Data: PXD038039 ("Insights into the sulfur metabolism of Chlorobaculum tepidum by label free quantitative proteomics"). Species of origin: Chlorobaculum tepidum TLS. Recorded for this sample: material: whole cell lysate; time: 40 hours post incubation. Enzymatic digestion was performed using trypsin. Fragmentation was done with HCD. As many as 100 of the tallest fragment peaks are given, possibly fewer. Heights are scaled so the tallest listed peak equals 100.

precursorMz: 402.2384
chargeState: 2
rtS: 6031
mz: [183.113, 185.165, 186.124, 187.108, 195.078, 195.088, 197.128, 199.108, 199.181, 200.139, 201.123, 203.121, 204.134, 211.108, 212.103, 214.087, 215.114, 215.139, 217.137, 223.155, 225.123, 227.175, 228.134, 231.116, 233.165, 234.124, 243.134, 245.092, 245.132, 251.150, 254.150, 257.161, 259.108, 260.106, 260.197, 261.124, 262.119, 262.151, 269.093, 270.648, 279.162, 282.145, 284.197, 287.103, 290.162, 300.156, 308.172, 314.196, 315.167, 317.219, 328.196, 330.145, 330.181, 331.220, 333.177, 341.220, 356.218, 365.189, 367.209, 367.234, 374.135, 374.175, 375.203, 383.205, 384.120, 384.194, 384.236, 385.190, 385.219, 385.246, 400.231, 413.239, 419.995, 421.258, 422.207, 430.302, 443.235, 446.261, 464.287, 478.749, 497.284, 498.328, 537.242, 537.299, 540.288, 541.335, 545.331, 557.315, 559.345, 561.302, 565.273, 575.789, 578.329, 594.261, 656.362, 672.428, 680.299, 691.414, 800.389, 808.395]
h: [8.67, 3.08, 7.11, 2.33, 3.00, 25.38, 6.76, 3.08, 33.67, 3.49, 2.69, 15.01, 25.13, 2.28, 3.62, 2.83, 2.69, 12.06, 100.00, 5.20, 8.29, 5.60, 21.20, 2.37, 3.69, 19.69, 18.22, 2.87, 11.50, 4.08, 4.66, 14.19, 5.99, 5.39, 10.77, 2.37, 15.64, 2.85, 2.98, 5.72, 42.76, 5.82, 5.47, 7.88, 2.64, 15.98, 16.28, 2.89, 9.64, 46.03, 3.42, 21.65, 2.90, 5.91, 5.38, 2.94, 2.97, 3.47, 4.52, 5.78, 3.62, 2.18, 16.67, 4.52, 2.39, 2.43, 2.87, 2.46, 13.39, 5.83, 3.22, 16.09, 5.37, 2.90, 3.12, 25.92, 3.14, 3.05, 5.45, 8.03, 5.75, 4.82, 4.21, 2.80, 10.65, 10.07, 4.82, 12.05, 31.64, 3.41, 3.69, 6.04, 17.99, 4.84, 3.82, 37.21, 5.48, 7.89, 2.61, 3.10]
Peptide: MLEIGIK
Confidence in the match: high
Theoretical neutral mass: 802.4623 Da; Mass error: -0.0 ppm; Bonds covered: 5 of 6; Protein's organism: Chlorobaculum tepidum
Peak assignments: 217.137: a2, 245.132: b2, 260.197: y2, 282.145: int(EIG-H2O), 284.197: int(IGI), 300.156: int(EIG), 317.219: y3, 356.218: int(LEI), 374.175: b3, 413.239: int(LEIG), 430.302: y4, 541.335: y5-H2O, 559.345: y5, 672.428: y6